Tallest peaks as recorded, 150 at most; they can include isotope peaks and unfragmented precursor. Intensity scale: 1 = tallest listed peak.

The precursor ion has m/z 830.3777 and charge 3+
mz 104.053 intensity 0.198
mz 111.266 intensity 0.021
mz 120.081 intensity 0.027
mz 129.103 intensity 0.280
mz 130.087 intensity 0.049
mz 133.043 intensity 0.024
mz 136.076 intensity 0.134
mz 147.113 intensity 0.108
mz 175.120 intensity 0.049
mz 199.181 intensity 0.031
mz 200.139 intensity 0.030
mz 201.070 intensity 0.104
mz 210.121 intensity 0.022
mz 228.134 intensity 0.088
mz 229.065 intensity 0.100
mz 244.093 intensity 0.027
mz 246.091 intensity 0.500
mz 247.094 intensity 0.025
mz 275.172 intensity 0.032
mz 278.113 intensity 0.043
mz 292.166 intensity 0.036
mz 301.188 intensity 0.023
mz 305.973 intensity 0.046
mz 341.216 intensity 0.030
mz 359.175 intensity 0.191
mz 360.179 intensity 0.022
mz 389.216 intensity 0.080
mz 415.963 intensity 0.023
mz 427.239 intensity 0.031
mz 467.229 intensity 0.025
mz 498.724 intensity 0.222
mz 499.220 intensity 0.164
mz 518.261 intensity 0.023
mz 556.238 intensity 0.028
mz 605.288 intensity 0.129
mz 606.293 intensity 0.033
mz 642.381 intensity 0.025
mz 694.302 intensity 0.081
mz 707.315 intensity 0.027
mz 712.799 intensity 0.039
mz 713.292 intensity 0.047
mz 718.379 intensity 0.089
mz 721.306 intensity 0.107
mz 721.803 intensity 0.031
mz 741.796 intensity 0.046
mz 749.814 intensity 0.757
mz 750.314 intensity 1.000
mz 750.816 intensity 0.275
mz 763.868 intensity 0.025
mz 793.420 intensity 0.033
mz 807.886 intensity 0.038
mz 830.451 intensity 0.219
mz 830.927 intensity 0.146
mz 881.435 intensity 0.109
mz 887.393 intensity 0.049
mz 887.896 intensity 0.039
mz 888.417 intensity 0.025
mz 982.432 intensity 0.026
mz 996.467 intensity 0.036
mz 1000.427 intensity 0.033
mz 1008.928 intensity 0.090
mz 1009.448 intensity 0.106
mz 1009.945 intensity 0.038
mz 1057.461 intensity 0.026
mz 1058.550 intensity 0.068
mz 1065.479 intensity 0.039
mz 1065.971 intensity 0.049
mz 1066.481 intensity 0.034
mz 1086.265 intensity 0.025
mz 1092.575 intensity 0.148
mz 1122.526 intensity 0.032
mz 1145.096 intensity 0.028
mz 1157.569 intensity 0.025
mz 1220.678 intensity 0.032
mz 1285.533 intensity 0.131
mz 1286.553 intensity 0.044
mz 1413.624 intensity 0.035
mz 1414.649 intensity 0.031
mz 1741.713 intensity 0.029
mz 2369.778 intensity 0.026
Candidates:
  MNLLNEC[Carbamidomethyl]SLKEC[Carbamidomethyl]DYLSENGAK at M+1	90%
Mods: carbamidomethylation on C7 and carbamidomethylation on C12; Stretches of unproven order: M1-N2, N5-E6, C7-S8, E11-C12, G19-A20
Ion assignments:
y_1	147.113
y_3	275.172
y_4	389.216
y_5	518.261
y_6	605.288
y_7	718.379
y_8	881.435
y_9	996.467
y_11	1285.533
y_12	1413.624
y_12^2	707.315
y_13^2	763.868
y_15^2	887.393
y_17^2	1008.928
y_18^2	1065.479
b_2	246.091
b_3	359.175
y_1-H2O	129.103
y_1-NH3	130.087
y_2-H2O	200.139
y_17-NH3^2	1000.427
b_2-NH3	229.065
b_9-H2O	1057.461
imm M	104.053
imm C(cam)	133.043
imm Y	136.076
b_2 isotope	247.094
b_3 isotope	360.179
y_6 isotope	606.293
y_15^2 isotope	887.896
y_18^2 isotope	1065.971
y_18^2 2nd isotope	1066.481

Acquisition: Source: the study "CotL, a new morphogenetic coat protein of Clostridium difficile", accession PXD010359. The sample is from Clostridioides difficile 630. Sample conditions: strain: 630; material: spores; extract: total spore proteins, urea 8 M. Proteins were digested with trypsin. Recorded with HCD fragmentation (instrument: Q Exactive HF).